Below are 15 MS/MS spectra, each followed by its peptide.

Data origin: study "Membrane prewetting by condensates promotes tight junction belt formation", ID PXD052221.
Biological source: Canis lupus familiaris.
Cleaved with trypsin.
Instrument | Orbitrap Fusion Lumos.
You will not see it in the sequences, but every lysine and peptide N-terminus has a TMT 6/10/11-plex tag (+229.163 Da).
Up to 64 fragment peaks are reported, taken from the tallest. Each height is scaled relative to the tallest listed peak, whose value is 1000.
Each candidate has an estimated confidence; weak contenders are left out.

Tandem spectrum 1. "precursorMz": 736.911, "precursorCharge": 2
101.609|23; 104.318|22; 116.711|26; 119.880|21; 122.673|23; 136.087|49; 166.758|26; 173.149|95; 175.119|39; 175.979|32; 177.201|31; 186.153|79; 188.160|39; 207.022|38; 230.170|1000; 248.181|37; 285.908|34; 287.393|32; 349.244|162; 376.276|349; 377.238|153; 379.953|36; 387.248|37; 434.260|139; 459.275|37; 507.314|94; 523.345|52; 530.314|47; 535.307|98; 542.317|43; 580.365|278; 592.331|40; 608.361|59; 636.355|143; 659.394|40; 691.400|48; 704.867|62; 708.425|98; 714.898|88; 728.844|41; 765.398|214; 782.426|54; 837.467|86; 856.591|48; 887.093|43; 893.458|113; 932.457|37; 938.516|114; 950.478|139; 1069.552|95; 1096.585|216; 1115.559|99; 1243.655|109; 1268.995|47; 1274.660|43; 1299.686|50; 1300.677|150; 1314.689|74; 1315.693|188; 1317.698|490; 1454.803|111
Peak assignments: 376.28 (y1 +K), 523.35 (y2 +F), 580.37 (y3 +G), 708.43 (y4 +Q), 837.47 (y5 +E), 938.52 (y6 +T), 1096.59 (y8 +GT), 377.24 (b1 +F), 434.26 (b2 +G), 535.31 (b3 +T), 636.36 (b4 +T), 765.40 (b5 +E), 893.46 (b6 +Q), 950.48 (b7 +G), 691.40 (y4-17), 349.24 (a1), 507.31 (a3), 608.36 (a4), 230.17 (cleaved tag)
Top candidate: FGTTEQGFK
How sure: 0.99
Explained intensity: 56%
From protein: E3 SUMO-protein ligase RanBP2 (RANBP2, A0A8C0PI74)
Taxon: Canis lupus

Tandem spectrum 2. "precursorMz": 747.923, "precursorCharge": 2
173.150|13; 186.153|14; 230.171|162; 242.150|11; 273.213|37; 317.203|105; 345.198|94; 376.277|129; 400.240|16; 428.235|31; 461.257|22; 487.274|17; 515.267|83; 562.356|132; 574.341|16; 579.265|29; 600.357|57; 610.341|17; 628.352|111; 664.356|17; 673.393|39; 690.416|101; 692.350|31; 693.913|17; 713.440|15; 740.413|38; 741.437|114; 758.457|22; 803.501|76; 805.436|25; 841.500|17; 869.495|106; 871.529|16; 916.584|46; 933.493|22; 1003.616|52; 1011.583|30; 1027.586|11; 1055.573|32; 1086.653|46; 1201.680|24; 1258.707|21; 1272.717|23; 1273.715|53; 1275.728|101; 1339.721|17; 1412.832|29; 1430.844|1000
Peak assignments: 376.28 (y1 +K), 562.36 (y2 +W), 690.42 (y3 +Q), 803.50 (y4 +I), 916.58 (y5 +I), 1003.62 (y6 +S), 345.20 (b1 +D), 579.27 (b3 +M[+15.9949]S), 692.35 (b4 +I), 805.44 (b5 +I), 933.49 (b6 +Q), 673.39 (y3-17), 1086.65 (y7-64), 428.24 (b2-64), 515.27 (b3-64), 628.35 (b4-64), 741.44 (b5-64), 869.50 (b6-64), 1055.57 (b7-64), 317.20 (a1), 664.36 (a4), 230.17 (cleaved tag)
Top candidate: DM[+15.9949]SIIQWK
How sure: 0.99
Explained intensity: 49%
From protein: Echinoderm microtubule-associated protein-like 4 (EML4, A0A8C0TUU9)
Taxon: Canis lupus

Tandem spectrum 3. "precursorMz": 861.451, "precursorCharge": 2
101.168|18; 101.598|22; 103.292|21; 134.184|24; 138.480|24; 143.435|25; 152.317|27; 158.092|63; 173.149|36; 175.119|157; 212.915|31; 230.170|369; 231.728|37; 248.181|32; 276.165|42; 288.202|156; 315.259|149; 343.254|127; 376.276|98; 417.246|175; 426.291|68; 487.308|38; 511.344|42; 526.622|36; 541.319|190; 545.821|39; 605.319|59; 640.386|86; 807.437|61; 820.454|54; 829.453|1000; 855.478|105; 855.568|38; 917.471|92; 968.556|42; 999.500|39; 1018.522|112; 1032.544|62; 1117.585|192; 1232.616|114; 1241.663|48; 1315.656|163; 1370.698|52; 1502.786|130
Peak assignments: 175.12 (y1 +R), 288.20 (y2 +L), 417.25 (y3 +E), 917.47 (y9), 1018.52 (y10 +T), 1117.59 (y11 +V), 1232.62 (y12 +D), 343.25 (b1 +L), 605.32 (b3 +M[+15.9949]D), 1032.54 (b8), 158.09 (y1-17), 1315.66 (y13-64), 426.29 (b2-64), 541.32 (b3-64), 640.39 (b4-64), 855.48 (b7-64), 968.56 (b8-64), 1241.66 (b11-64), 1370.70 (b12-64), 315.26 (a1), 829.45 (precursor-64^2), 230.17 (cleaved tag)
Top candidate: LM[+15.9949]DVTGGLGTDELR
How sure: 0.99
Explained intensity: 80%
From protein: LAS1 like ribosome biosis factor (LAS1L, A0A8C0Z359)
Taxon: Canis lupus

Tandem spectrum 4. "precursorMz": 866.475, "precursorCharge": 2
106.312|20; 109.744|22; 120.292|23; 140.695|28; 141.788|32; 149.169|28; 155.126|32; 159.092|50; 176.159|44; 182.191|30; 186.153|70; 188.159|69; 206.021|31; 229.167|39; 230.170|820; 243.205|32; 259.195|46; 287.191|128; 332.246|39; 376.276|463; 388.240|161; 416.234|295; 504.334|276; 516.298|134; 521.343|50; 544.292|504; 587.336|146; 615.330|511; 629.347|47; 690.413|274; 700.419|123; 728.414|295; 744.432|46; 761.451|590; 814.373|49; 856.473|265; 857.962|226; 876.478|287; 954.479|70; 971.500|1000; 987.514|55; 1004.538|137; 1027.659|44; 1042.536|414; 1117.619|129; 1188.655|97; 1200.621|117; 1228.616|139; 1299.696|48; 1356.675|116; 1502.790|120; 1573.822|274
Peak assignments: 376.28 (y1 +K), 504.33 (y2 +Q), 690.41 (y3 +W), 761.45 (y4 +A), 876.48 (y5 +D), 1004.54 (y6 +Q), 1117.62 (y7 +L), 1188.66 (y8 +A), 287.19 (b1 +G), 416.23 (b2 +E), 544.29 (b3 +Q), 615.33 (b4 +A), 728.41 (b5 +L), 856.47 (b6 +Q), 971.50 (b7 +D), 1042.54 (b8 +A), 1228.62 (b9 +W), 1356.68 (b10 +Q), 987.51 (y6-17), 1299.70 (y9-17), 954.48 (b7-17), 259.20 (a1), 388.24 (a2), 516.30 (a3), 587.34 (a4), 700.42 (a5), 1200.62 (a9), 857.96 (precursor-17^2), 159.09 (immonium W), 230.17 (cleaved tag)
Top candidate: GEQALQDAWQK
How sure: 0.99
Explained intensity: 87%

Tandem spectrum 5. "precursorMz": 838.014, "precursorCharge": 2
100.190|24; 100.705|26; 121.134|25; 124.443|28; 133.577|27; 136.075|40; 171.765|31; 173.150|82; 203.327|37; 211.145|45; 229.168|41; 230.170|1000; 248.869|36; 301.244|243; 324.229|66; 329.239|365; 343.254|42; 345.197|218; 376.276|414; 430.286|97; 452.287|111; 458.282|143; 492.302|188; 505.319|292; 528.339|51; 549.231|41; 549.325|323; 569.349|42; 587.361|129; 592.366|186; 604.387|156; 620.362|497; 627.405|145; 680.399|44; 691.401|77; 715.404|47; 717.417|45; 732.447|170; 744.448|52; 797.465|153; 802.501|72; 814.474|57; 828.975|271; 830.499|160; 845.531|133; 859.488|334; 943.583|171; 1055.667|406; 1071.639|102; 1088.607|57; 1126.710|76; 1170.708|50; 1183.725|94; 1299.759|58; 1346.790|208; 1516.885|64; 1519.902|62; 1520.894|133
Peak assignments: 376.28 (y1 +K), 505.32 (y2 +E), 604.39 (y3 +V), 732.45 (y4 +Q), 845.53 (y5 +L), 1055.67 (y7 +PL), 528.34 (y7^2), 1126.71 (y8 +A), 1183.73 (y9 +G), 592.37 (y9^2), 1346.79 (y10 +Y), 329.24 (b1 +V), 492.30 (b2 +Y), 549.33 (b3 +G), 620.36 (b4 +A), 717.42 (b5 +P), 830.50 (b6 +L), 943.58 (b7 +L), 1071.64 (b8 +Q), 1170.71 (b9 +V), 1299.76 (b10 +E), 587.36 (y3-17), 301.24 (a1), 802.50 (a6), 211.15 (int. PL), 324.23 (int. PLL), 452.29 (int. PLLQ), 680.40 (int. PLLQVE), 136.08 (immonium Y), 230.17 (cleaved tag)
Top candidate: VYGAPLLQVEK
How sure: 0.99
Explained intensity: 71%

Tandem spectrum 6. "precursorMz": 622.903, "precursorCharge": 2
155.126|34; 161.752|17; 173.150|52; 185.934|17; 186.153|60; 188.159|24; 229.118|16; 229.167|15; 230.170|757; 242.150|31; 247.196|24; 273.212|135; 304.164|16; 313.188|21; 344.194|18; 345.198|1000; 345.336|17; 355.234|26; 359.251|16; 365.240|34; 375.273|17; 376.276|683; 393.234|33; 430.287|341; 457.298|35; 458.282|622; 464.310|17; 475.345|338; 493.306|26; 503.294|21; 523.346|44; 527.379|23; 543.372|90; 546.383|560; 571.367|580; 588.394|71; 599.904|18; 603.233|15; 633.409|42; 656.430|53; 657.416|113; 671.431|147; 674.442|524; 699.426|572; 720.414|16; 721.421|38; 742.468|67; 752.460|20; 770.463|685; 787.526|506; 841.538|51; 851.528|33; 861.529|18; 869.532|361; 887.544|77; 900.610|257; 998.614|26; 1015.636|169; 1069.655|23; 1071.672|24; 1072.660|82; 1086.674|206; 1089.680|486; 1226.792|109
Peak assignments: 376.28 (y1 +K), 475.35 (y2 +V), 546.38 (y3 +A), 674.44 (y4 +Q), 787.53 (y5 +L), 900.61 (y6 +I), 345.20 (b1 +D), 458.28 (b2 +I), 571.37 (b3 +L), 699.43 (b4 +Q), 770.46 (b5 +A), 869.53 (b6 +V), 359.25 (y1-17), 656.43 (y4-18), 657.42 (y4-17), 851.53 (b6-18), 430.29 (a2), 543.37 (a3), 671.43 (a4), 742.47 (a5), 841.54 (a6), 242.15 (int. LQ), 313.19 (int. LQA), 355.23 (int. ILQ), 230.17 (cleaved tag)
Top candidate: DILQAVK
How sure: 0.99
Explained intensity: 80%
From protein: Niban apoptosis regulator 2 (NIBAN2, A0A8I3NCX0)
Taxon: Canis lupus

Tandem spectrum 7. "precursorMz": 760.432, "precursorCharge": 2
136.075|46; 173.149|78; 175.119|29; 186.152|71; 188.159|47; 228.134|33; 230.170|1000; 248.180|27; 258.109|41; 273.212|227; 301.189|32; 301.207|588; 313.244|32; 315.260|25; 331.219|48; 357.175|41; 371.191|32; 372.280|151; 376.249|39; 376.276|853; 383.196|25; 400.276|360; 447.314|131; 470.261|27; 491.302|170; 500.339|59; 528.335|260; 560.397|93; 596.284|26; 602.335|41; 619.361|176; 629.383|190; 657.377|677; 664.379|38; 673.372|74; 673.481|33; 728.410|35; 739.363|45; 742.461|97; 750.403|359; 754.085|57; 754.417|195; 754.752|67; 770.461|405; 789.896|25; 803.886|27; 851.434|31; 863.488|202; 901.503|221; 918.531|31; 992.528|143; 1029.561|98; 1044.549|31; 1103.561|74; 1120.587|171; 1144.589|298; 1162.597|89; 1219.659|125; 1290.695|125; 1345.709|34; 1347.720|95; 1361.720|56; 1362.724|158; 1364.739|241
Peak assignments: 376.28 (y1 +K), 491.30 (y2 +D), 619.36 (y3 +Q), 750.40 (y4 +M), 863.49 (y5 +I), 992.53 (y6 +E), 1120.59 (y7 +Q), 1219.66 (y8 +V), 301.21 (b1 +A), 400.28 (b2 +V), 528.34 (b3 +Q), 657.38 (b4 +E), 770.46 (b5 +I), 901.50 (b6 +M), 1029.56 (b7 +Q), 1144.59 (b8 +D), 602.34 (y3-17), 1103.56 (y7-17), 273.21 (a1), 372.28 (a2), 500.34 (a3), 629.38 (a4), 742.46 (a5), 228.13 (int. VQ), 258.11 (int. QE), 357.18 (int. VQE), 371.19 (int. QEI), 470.26 (int. VQEI), 230.17 (cleaved tag)
Top candidate: AVQEIMQDK
How sure: 0.99
Explained intensity: 76%

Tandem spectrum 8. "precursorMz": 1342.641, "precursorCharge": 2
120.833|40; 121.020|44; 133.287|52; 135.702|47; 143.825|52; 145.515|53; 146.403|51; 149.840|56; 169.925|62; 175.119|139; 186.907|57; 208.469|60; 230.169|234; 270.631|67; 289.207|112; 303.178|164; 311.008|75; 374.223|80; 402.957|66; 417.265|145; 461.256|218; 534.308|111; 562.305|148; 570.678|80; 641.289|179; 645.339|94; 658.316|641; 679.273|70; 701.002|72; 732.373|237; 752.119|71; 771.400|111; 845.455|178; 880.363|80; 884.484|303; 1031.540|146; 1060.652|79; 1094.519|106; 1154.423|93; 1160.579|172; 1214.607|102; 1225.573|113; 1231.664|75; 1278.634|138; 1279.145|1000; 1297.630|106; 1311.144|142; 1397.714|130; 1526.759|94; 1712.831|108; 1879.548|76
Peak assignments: 175.12 (y1 +R), 303.18 (y2 +Q), 658.32 (y5 +PEE), 771.40 (y6 +I), 884.48 (y7 +L), 1214.61 (y10 +QSD), 374.22 (b2 +SG), 461.26 (b3 +S), 562.31 (b4 +T), 641.29 (y5-17), 1297.63 (y11-64), 645.34 (b5-64), 732.37 (b6-64), 845.46 (b7-64), 1031.54 (b8-64), 1160.58 (b9-64), 289.21 (a1), 534.31 (a4), 230.17 (cleaved tag)
Top candidate: SGSTM[+15.9949]SLWEVM[+15.9949]QSDLIPEEQR
How sure: 0.90
Explained intensity: 50%
From protein: Plectin (PLEC, A0A8I3N0L9)
Taxon: Canis lupus

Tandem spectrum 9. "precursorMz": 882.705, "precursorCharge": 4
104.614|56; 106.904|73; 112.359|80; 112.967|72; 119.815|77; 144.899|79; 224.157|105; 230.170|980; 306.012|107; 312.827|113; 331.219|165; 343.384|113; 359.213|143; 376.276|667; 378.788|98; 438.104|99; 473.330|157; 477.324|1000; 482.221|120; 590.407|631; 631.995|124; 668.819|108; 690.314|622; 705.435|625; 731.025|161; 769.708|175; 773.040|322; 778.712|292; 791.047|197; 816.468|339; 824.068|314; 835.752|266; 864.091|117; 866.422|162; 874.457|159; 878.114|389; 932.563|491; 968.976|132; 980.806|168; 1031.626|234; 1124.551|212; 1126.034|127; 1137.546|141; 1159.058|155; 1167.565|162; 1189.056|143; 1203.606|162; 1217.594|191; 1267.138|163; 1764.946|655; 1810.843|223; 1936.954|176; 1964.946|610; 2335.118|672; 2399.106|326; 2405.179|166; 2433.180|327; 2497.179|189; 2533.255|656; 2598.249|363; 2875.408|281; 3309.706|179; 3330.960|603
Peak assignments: 376.28 (y1 +K), 477.32 (y2 +T), 590.41 (y3 +I), 705.44 (y4 +D), 932.56 (y6 +VQ), 1031.63 (y7 +V), 359.21 (b1 +E), 690.31 (b4 +SED), 1964.95 (b13), 2497.18 (b19), 816.47 (y5-17), 2433.18 (b19-64), 331.22 (a1), 1936.95 (a13), 230.17 (cleaved tag)
Top candidate: ESEDVSERDSEKDM[+15.9949]AAGSVVVQDITK
How sure: 0.90
Explained intensity: 42%

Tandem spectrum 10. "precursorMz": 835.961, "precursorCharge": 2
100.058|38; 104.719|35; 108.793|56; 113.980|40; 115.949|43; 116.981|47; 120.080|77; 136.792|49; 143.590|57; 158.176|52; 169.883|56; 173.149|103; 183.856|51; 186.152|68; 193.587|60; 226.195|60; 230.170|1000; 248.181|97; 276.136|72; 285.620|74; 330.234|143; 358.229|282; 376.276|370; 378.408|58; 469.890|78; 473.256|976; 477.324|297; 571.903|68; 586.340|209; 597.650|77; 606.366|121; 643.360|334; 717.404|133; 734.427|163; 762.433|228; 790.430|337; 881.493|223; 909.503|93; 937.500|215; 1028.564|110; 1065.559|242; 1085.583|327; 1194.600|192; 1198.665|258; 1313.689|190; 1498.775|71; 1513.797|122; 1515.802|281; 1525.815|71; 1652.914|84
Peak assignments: 376.28 (y1 +K), 477.32 (y2 +T), 606.37 (y3 +E), 734.43 (y4 +Q), 881.49 (y5 +F), 1028.56 (y6 +F), 1085.58 (y7 +G), 1198.67 (y8 +L), 1313.69 (y9 +D), 358.23 (b1 +Q), 473.26 (b2 +D), 586.34 (b3 +L), 643.36 (b4 +G), 790.43 (b5 +F), 937.50 (b6 +F), 1065.56 (b7 +Q), 1194.60 (b8 +E), 717.40 (y4-17), 330.23 (a1), 762.43 (a5), 909.50 (a6), 276.14 (int. FQ), 120.08 (immonium F), 230.17 (cleaved tag)
Top candidate: QDLGFFQETK
How sure: 0.99
Explained intensity: 78%
From protein: Antigen peptide transporter 2 (TAP2, A0A8C0T7U4)
Taxon: Canis lupus

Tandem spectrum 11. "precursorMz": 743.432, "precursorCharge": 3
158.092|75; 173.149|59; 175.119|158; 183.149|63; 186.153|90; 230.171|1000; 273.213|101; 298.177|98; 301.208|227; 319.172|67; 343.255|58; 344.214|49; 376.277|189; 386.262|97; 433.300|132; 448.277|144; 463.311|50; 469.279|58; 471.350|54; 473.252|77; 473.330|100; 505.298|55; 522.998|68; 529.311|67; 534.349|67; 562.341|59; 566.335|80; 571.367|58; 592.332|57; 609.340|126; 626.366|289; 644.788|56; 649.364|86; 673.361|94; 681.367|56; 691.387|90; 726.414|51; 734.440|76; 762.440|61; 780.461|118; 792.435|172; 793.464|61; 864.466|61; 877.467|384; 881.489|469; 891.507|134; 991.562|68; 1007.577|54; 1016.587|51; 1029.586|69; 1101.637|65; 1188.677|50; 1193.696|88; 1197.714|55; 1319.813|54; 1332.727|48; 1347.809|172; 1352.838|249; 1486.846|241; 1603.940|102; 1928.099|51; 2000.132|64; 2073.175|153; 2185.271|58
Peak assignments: 175.12 (y1 +R), 319.17 (y3 +SG), 529.31 (y5 +PI), 626.37 (y6 +P), 881.49 (y9 +PGT), 1928.10 (y17), 301.21 (b1 +A), 448.28 (b2 +F), 505.30 (b3 +G), 592.33 (b4 +S), 762.44 (b6 +GI), 877.47 (b7 +D), 1347.81 (b9 +IK), 158.09 (y1-17), 609.34 (y6-17), 864.47 (y9-17), 793.46 (b12-17^2), 273.21 (a1), 734.44 (a6), 1319.81 (a9), 298.18 (int. PIS), 230.17 (cleaved tag)
Top candidate: AFGSGIDIKPGTPPISGR
How sure: 0.99
Explained intensity: 51%
From protein: Proline rich coiled-coil 2C (PRRC2C, A0A8C0SKS8)
Taxon: Canis lupus

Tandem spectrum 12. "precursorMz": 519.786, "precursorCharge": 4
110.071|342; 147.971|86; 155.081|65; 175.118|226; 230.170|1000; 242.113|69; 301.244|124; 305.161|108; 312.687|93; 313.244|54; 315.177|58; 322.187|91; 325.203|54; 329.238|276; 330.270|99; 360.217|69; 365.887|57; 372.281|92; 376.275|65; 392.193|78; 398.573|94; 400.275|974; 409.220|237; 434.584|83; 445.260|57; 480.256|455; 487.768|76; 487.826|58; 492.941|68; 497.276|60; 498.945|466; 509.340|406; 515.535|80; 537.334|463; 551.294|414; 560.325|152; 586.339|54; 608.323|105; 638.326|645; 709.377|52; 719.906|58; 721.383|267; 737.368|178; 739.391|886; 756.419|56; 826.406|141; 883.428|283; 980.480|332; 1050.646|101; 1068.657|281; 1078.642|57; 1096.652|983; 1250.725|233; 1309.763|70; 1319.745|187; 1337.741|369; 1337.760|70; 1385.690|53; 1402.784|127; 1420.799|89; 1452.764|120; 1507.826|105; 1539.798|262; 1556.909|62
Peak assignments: 175.12 (y1 +R), 322.19 (y2 +F), 409.22 (y3 +S), 480.26 (y4 +A), 551.29 (y5 +A), 638.33 (y6 +S), 826.41 (y8 +ST), 883.43 (y9 +G), 980.48 (y10 +P), 1337.74 (y11 +K), 1452.76 (y12 +D), 1539.80 (y13 +S), 329.24 (b1 +V), 400.28 (b2 +A), 537.33 (b3 +H), 312.69 (b4^2 +S), 739.39 (b5 +D), 1096.65 (b6 +K), 398.57 (b7^3 +P), 1250.73 (b8 +G), 1337.76 (b9 +S), 719.91 (b10^2 +T), 305.16 (y2-17), 392.19 (y3-17), 721.38 (b5-18), 1078.64 (b6-18), 1319.75 (b9-18), 1420.80 (b10-18), 1507.83 (b11-18), 301.24 (a1), 372.28 (a2), 509.34 (a3), 1068.66 (a6), 1309.76 (a9), 515.54 (precursor-17^4), 155.08 (int. PG), 242.11 (int. PGS), 560.33 (int. SDK), 110.07 (immonium H), 230.17 (cleaved tag)
Top candidate: VAHSDKPGSTSAASFR
How sure: 0.99
Explained intensity: 84%
From protein: VAMP associated protein A (VAPA, A0A8C0QN06)
Taxon: Canis lupus

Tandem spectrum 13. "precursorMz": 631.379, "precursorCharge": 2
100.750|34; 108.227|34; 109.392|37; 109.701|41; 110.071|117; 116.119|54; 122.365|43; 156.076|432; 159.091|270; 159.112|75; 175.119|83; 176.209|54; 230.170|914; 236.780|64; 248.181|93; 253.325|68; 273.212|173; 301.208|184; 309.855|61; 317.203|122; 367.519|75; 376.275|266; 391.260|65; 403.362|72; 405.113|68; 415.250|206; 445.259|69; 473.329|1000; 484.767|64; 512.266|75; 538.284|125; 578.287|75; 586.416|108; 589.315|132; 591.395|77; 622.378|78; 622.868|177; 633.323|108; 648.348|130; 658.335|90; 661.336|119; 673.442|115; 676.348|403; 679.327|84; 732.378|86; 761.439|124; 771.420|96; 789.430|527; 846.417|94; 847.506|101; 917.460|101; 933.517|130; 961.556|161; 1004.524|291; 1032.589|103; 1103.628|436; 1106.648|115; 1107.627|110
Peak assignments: 376.28 (y1 +K), 473.33 (y2 +P), 586.42 (y3 +L), 673.44 (y4 +S), 847.51 (y6 +SS), 961.56 (y7 +N), 301.21 (b1 +A), 415.25 (b2 +N), 589.32 (b4 +SS), 676.35 (b5 +S), 789.43 (b6 +L), 658.34 (b5-18), 771.42 (b6-18), 273.21 (a1), 648.35 (a5), 761.44 (a6), 622.38 (precursor-18^2), 622.87 (precursor-17^2), 230.17 (cleaved tag)
Top candidate: ANSSSLPK
How sure: 0.99
Explained intensity: 54%

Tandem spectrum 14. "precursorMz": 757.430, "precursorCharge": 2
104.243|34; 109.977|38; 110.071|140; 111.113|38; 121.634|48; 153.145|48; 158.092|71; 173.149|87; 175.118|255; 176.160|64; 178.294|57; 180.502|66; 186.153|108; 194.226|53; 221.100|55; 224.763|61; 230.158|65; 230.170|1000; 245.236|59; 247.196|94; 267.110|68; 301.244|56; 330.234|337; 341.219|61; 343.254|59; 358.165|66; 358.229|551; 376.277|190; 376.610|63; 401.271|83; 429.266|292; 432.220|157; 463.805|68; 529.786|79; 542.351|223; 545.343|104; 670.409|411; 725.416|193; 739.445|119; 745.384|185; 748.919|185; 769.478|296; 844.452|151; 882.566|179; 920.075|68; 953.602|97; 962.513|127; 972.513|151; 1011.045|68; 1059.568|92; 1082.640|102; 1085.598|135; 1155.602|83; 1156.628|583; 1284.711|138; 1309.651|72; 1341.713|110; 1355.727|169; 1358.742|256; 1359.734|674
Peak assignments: 175.12 (y1 +R), 432.22 (y3 +QE), 745.38 (y6 +LAE), 844.45 (y7 +V), 972.51 (y8 +Q), 1085.60 (y9 +L), 1156.63 (y10 +A), 358.23 (b1 +Q), 429.27 (b2 +A), 542.35 (b3 +L), 670.41 (b4 +Q), 769.48 (b5 +V), 882.57 (b6 +L), 953.60 (b7 +A), 1082.64 (b8 +E), 158.09 (y1-17), 330.23 (a1), 401.27 (a2), 748.92 (precursor-17^2), 341.22 (int. LQV), 230.17 (cleaved tag)
Top candidate: QALQVLAEQER
How sure: 0.99
Explained intensity: 58%

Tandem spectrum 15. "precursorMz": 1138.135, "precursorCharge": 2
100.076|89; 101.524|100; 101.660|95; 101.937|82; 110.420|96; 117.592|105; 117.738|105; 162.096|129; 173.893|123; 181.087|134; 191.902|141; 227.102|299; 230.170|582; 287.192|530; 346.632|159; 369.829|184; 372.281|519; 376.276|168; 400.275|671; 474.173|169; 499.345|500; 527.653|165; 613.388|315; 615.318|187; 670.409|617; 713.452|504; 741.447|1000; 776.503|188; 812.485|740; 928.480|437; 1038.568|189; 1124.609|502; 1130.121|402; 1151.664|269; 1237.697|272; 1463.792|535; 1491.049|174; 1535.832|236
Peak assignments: 928.48 (y10), 1124.61 (y12 +PV), 1237.70 (y13 +L), 1463.79 (y15 +PE), 287.19 (b1 +G), 400.28 (b2 +I), 499.35 (b3 +V), 613.39 (b4 +N), 670.41 (b5 +G), 741.45 (b6 +A), 812.49 (b7 +A), 1151.66 (b10 +PEL), 372.28 (a2), 713.45 (a6), 227.10 (int. PE), 230.17 (cleaved tag)
Top candidate: GIVNGAAPELPVPTSGPVAGSR
How sure: 0.90
Explained intensity: 71%
From protein: Vacuolar proton pump subunit B (ATP6V1B2, A0A8C0PWY1)
Taxon: Canis lupus